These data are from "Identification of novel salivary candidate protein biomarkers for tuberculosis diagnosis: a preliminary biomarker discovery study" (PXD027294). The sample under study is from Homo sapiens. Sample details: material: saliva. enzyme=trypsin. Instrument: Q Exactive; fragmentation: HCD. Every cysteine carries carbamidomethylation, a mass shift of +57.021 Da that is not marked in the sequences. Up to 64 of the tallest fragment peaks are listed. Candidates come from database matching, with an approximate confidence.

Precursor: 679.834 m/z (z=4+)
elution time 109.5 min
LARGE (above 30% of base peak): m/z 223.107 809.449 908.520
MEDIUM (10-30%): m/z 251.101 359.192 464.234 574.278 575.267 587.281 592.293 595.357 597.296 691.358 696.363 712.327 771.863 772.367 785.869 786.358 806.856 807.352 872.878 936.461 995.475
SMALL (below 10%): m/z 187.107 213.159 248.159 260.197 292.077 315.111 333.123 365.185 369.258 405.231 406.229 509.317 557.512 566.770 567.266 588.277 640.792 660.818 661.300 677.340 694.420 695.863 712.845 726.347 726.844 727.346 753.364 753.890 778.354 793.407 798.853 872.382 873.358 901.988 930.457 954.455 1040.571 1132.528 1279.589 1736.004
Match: SYLMNHLAGQNHGFPLGSTVQSETK
How sure: 90%
Formula: C118H182N34O38S; Monoisotopic mass: 2715.3075 Da; Matched intensity: 28%; Cleavages seen: 9 of 24; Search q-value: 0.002; Protein match: Guanylate-binding protein 6 (GBP6, Q6ZN66); Organism: Homo sapiens; Neutral mass: 2715.307 Da; Order taken from the database: S1-Y2, L3-A8, G9-G13, P15-L16, G17-T19, S22-E23, T24-K25
Assigned peaks: 223.107 [a(2)] | 592.293 [y(5)] | 785.869 [b(14)^2] | 712.327 [b(13)^2] | 936.461 [y(9)] | 359.192 [y(3)-H2O] | 251.101 [b(2)] | 574.278 [y(5)-H2O] | 575.267 [y(5)-NH3] | 691.358 [y(6)] | 464.234 [y(4)] | 930.457 [b(8)] | 248.159 [y(2)] | 954.455 [b(18)-NH3^2]